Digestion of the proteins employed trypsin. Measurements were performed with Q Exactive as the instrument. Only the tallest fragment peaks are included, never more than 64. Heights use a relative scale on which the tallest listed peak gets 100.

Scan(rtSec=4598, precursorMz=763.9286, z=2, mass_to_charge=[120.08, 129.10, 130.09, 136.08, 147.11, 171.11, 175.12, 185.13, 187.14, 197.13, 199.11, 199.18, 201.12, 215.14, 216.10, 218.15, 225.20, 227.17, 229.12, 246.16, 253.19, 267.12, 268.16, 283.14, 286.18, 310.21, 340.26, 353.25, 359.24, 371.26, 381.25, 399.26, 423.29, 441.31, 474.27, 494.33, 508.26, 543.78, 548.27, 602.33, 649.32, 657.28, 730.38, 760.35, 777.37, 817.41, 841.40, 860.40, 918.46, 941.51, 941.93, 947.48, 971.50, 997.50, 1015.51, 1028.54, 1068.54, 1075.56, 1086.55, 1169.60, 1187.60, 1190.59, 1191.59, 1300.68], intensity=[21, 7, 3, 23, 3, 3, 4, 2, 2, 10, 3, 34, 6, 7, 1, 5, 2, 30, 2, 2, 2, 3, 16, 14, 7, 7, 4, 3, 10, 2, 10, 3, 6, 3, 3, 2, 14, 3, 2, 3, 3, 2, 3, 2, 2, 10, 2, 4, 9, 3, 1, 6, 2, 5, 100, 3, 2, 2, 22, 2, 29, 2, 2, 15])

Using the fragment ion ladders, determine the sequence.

Converting the precursor at m/z 763.9286 (2+) to neutral mass gives 1525.843 Da.

We read the y series from the C-terminus, starting from water plus a proton (19.018):
y1 175.12: +156.10 = R
y2 246.16: +71.04 = A
y3 359.24: +113.08 = L/I
y4 474.27: +115.03 = D
y5 602.33: +128.06 = Q
y6 730.38: +128.05 = Q
y7 817.41: +87.03 = S
y8 918.46: +101.05 = T
y9 1015.51: +97.05 = P
y10 1086.55: +71.04 = A
y11 1187.60: +101.05 = T
y12 1300.68: +113.08 = L/I
Step from the last y ion to MH+: 226.17 = a gap consistent with L/I + L/I

b ions in order from the N-terminus, measured from a proton (1.007):
b2 227.17: +226.16 = a gap consistent with L/I + L/I
b3 340.26: +113.09 = L/I
b4 441.31: +101.05 = T

That gives [226.16]LTAPTSQQDLAR; these steps do not settle the rest. L = Leu or Ile.

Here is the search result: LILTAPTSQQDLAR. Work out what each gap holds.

LI accounts for the 226.16 gap (calc. 226.168).
Peptide mass: 1525.846 Da (calculated).

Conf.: confident, 99%
Assigned peaks: 171.11 PT-CO internal, 175.12 y1, 185.13 LA internal, 187.14 LT-CO internal, 197.13 LT-H2O internal, 199.11 PT internal, 199.18 a2, 201.12 DL-CO internal, 215.14 LT internal, 216.10 SQ internal, 227.17 b2, 229.12 DL internal, 246.16 y2, 268.16 LTA-H2O internal, 286.18 LTA internal, 340.26 b3, 359.24 y3, 399.26 ILTA internal, 423.29 b4-H2O, 441.31 b4, 474.27 y4, 494.33 b5-H2O, 508.26 y9++, 543.78 y10++, 602.33 y5, 657.28 PTSQQD internal, 730.38 y6, 817.41 y7, 918.46 y8, 997.50 y9-H2O, 1015.51 y9, 1068.54 y10-H2O, 1086.55 y10, 1169.60 y11-H2O, 1187.60 y11, 1300.68 y12